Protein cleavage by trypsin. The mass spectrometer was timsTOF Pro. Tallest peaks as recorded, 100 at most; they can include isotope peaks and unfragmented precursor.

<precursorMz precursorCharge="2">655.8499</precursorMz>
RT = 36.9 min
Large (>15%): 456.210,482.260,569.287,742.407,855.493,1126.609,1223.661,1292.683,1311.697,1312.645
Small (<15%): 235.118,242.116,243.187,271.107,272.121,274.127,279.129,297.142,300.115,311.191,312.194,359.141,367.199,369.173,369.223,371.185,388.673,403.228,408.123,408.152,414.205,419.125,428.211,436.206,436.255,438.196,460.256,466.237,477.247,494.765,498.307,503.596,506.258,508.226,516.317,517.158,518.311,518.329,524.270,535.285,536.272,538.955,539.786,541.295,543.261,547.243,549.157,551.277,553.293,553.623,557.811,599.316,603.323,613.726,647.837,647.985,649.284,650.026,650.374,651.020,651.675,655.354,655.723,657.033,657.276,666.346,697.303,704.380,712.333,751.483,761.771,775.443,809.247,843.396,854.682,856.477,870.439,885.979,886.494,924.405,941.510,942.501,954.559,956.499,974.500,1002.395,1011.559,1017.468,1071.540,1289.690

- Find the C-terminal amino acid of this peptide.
  That is arginine (R).

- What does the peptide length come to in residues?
  A total of 12 residues.

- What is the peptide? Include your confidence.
  - SPN[Deamidated]GVLPEIVER: 99%

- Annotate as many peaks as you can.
  742.407: y6, 1223.661: y11, 855.493: y7, 1126.609: y10, 569.287: b6, 456.210: b5, 482.260: internal PN[Deamidated]GVL, 551.277: b6-H2O, 541.295: a6, 428.211: a5, 300.115: b3, 403.228: y3, 666.346: b7, 272.121: a3, 954.559: y8, 369.173: internal PN[Deamidated]GV, 516.317: y4, 498.307: y4-H2O, 603.323: y11-H2O++, 438.196: b5-H2O

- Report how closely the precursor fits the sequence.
  The error is -1.9 ppm, given a calculated m/z of 655.8512.

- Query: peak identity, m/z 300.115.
  The identity of the m/z 300.115 peak is b3: the first 3 residues (SPN), charge 1+.